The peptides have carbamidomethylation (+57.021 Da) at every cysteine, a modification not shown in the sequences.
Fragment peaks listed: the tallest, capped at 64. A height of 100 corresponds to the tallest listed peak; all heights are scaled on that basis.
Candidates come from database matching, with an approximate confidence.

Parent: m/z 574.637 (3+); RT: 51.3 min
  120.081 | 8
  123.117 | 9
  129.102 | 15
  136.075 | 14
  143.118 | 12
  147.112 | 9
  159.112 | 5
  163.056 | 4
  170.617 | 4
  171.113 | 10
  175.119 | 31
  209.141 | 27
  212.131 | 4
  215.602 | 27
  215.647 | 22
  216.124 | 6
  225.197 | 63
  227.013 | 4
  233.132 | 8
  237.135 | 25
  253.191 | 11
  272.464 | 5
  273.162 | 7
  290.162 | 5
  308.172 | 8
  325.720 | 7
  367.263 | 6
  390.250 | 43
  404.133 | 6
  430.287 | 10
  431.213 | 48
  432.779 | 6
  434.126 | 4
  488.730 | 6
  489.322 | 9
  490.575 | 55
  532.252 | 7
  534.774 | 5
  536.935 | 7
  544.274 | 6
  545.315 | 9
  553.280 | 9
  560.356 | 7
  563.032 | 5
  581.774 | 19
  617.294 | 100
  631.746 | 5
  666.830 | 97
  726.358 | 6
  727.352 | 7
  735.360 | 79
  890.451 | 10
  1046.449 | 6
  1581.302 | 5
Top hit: (+26)-LLHVAVSDSNDDVRR
Confidence in the match: 0.85
Mods: an acetaldehyde adduct on the N-terminus
Calculated mass: 1720.8856 Da
Explained intensity: 77%
Residues whose order the peaks leave open: L1-L2, S9-D11, V13-R14
Matched peaks: 175.119 y1 | 430.287 y3 | 215.647 y3^2 | 545.315 y4 | 273.162 y4^2 | 431.213 y7^2 | 488.730 y8^2 | 532.252 y9^2 | 581.774 y10^2 | 617.294 y11^2 | 666.830 y12^2 | 735.360 y13^2 | 490.575 y13^3 | 253.191 b2 | 390.250 b3 | 489.322 b4 | 560.356 b5 | 1046.449 y9-NH3 | 726.358 y13-H2O^2 | 225.197 a2 | 143.118 int(VA-CO) | 171.113 int(VA) | 209.141 int(HV-CO) | 237.135 int(HV) | 308.172 int(HVA)

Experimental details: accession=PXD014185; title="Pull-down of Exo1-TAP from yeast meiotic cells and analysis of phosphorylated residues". organism=Saccharomyces cerevisiae. Sample details: strain: VBD2070; material: meiotic cells; genotype: ndt80 deletion, Exo1-TAP, inducible CDC5; treatment: CDC5 induction; time: 8 h 15 min in meiosis (1 h 15 min after CDC5 induction); medium: sporulation medium; extract: Exo1-TAP pull-down, excised gel band. The proteins were cleaved with trypsin. Instrument: Q Exactive HF-X (fragmentation by HCD).